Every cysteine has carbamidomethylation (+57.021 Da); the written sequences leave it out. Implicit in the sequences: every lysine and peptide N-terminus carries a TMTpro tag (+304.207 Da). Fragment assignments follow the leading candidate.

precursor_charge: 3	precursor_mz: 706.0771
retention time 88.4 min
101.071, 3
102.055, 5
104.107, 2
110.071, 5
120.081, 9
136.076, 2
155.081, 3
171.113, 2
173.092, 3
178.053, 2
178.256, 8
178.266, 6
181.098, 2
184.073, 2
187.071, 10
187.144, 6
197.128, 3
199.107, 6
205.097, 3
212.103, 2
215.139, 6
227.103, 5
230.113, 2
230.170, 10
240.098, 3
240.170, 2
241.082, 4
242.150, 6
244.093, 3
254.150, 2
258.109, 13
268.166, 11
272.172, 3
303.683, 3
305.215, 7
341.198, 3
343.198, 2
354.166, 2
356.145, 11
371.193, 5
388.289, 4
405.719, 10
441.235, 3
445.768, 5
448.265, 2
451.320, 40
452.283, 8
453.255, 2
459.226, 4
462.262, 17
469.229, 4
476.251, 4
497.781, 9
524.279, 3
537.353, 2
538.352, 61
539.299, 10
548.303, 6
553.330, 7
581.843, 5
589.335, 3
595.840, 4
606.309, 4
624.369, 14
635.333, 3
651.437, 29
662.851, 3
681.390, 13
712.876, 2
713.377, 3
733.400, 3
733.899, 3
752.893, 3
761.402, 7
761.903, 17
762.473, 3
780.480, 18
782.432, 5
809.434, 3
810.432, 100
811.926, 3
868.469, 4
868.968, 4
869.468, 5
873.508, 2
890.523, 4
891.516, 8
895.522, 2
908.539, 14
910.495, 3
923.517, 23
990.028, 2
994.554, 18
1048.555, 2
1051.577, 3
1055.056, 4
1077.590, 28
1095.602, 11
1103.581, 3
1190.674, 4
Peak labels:
y1 +K: 451.320
y2 +S: 538.352
y3 +L: 651.437
y4 +E: 780.480
y5 +Q: 908.539
b1 +F: 452.283
b2 +T: 553.330
b3 +A: 624.369
b4 +G: 681.390
b5 +E: 810.432
b6 +I: 923.517
b7 +A: 994.554
b8 +T: 1095.602
y4-H2O: 762.473
y5-H2O: 890.523
y5-NH3: 891.516
y5-H2O²⁺: 445.768
b8-H2O: 1077.590
b9-H2O: 1190.674
a5: 782.432
a6: 895.522
internal TA-H2O: 155.081
internal TA: 173.092
internal GE: 187.071
internal TI-CO: 187.144
internal TI-H2O: 197.128
internal TAG-H2O: 212.103
internal TI: 215.139
internal TAG: 230.113
internal QE-H2O: 240.098
internal IQ: 242.150
internal QE: 258.109
internal TIQ: 343.198
internal IQE: 371.193
imm Q: 101.071
imm E: 102.055
imm F: 120.081
intact tag: 305.215
Interpretation: FTAGEIATIQELSK
Probability correct: 99%
Modified residues: only the fixed ones
Intensity explained: 65%
Organism: Mus musculus
Measured neutral mass: 2115.209 Da
Order not shown by the fragments: none

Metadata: Taxon: Mus musculus. Conditions of this sample: material: heart. Protease used: trypsin. Note that the data were acquired on Orbitrap Fusion Lumos with HCD fragmentation.